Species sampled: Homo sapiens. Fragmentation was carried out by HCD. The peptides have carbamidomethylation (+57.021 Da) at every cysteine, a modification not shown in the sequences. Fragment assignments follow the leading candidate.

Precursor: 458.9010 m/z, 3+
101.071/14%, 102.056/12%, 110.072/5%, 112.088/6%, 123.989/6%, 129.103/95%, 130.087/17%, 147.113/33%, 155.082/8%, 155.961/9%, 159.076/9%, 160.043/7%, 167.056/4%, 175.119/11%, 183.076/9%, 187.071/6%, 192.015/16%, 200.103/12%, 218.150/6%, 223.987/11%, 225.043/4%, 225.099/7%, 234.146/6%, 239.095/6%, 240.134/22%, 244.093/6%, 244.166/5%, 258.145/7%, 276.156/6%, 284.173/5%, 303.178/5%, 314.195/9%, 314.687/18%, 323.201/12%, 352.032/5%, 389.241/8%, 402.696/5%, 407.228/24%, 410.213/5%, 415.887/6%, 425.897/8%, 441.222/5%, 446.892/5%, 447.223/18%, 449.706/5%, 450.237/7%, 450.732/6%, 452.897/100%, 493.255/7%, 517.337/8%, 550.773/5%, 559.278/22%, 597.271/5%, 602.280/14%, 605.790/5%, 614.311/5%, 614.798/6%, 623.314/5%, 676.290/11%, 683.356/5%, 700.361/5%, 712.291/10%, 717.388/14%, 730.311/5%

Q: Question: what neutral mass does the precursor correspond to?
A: It is 1373.681 Da, since (m/z − 1.00728) × 3 gives that value.

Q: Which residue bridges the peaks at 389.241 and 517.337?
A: The gap amounts to 128.096; the matching residue is lysine (K) at residue mass 128.095.

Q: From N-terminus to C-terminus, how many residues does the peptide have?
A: 11 residues in total.

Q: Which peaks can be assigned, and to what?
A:
452.897 parent-H2O³⁺
129.103 y(1)-H2O
147.113 y(1)
559.278 y(9)²⁺
240.134 b(2)-H2O
314.687 y(5)-NH3²⁺
130.087 y(1)-NH3
101.071 imm Q
102.056 a(1)
323.201 y(5)²⁺
712.291 b(6)-H2O
314.195 y(5)-H2O²⁺
389.241 y(3)
517.337 y(4)
493.255 y(8)-NH3²⁺
258.145 b(2)
276.156 y(2)
614.798 b(10)²⁺
415.887 y(10)³⁺
244.093 internal DQ
550.773 y(9)-NH3²⁺
730.311 b(6)
597.271 b(5)-H2O
605.790 b(10)-H2O²⁺

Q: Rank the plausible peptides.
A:
1. EKDQNDQKLEK, secure, 99%